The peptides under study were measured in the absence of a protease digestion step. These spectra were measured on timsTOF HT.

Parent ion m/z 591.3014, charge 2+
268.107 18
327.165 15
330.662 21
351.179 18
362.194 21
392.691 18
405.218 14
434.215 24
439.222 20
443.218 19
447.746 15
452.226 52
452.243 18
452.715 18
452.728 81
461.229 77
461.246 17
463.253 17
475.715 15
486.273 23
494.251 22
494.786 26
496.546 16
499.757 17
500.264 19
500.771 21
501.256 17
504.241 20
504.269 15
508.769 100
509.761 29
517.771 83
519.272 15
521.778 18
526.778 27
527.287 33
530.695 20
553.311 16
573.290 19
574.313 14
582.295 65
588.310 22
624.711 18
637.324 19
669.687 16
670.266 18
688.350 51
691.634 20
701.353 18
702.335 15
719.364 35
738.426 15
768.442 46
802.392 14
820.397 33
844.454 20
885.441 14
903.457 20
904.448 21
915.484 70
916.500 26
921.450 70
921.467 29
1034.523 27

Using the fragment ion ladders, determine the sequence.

The precursor at m/z 591.3014 with charge 2+ has a neutral mass of 1180.588 Da.

y ladder (C-terminus first), start = water + proton (19.018):
y? 362.194: +343.176 = a gap, left open
y? 688.350: +326.156 = a gap, left open
y? 844.454: +156.104 = R
y? 915.484: +71.030 = A
The whole peptide (MH+) lies 266.11 above the last y ion, matching a gap that may be E + H (this step gives no order)

b series, reading in from the N-terminus, initial value a proton (1.007):
b? 494.251: +493.244 = a gap, left open
b? 719.364: +225.113 = a gap that may be P + Q (this step gives no order)
b? 820.397: +101.033 = T
b? 921.450: +101.053 = T
b? 1034.523: +113.073 = L/I
From the last b ion to the whole peptide (MH+ - H2O): 129.06 = E

What the steps support is <266.11>AR<225.113>TTLE; they leave the rest open. I and L are not distinguished.

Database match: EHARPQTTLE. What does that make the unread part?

Gap 266.11 -> EH (266.102)
Gap 225.113 -> PQ (225.111)
Whole peptide: calculated 1180.584 Da, measured 1180.588.

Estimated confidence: confident
Peak assignments:
* 362.194 = y3
* 688.350 = y6
* 844.454 = y7
* 915.484 = y8
* 526.778 = y9^2+
* 494.251 = b4
* 719.364 = b6
* 820.397 = b7
* 921.450 = b8
* 461.229 = b8^2+
* 1034.523 = b9
* 517.771 = b9^2+
* 573.290 = b5-H2O
* 701.353 = b6-H2O
* 702.335 = b6-NH3
* 351.179 = b6-H2O^2+
* 802.392 = b7-H2O
* 903.457 = b8-H2O
* 452.226 = b8-H2O^2+
* 452.715 = b8-NH3^2+
* 508.769 = b9-H2O^2+
* 582.295 = precursor-H2O^2+
* 327.165 = int. PQT